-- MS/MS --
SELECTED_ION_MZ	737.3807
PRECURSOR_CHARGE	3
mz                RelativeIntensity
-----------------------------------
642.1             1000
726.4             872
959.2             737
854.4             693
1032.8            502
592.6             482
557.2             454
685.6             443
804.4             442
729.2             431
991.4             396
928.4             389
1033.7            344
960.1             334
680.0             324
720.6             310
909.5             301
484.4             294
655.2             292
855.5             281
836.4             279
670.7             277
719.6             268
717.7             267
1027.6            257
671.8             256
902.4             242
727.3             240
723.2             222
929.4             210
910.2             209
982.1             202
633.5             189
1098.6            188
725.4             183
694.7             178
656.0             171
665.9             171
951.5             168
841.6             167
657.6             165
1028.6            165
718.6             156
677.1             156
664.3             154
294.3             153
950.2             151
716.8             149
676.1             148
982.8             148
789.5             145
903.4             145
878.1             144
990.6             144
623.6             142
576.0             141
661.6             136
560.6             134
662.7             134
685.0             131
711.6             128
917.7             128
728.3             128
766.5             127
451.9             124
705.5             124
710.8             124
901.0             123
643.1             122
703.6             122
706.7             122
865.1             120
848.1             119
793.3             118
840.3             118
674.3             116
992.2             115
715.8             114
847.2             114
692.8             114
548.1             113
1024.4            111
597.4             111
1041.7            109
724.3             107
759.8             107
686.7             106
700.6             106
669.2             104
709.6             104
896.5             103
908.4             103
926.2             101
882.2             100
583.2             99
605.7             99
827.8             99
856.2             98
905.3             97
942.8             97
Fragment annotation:
b12++ 642.1
y6 726.4
b18++ 959.2
b19++ 1032.8
b11++ 592.6
b10++ 557.2
b13++ 685.6
y8 928.4
b17++ 909.5
y12++ 655.2
y9 1027.6
b8 902.4
y6 M+1 727.3
y8 M+1 929.4
y10 1098.6
y7 841.6
y9 M+1 1028.6
y2 294.3
b8 M+1 903.4
b8++ 451.9
Candidate peptides:
#1 HNPPTINQPIAVSDDAFVFK 99%
Monoisotopic mass: 2209.1168 Da | Mass error: +1.6 ppm | Share of listed intensity explained: 35% | Bond coverage: 9 of 19 | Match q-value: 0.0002 | Precursor neutral mass: 2209.120 Da

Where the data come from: The study's record names Bathymodiolus thermophilus and Bathymodiolus azoricus. Experimental condition: material: gill tissue. The protease here was trypsin. Fragment m/z values are accurate only to about 0.5.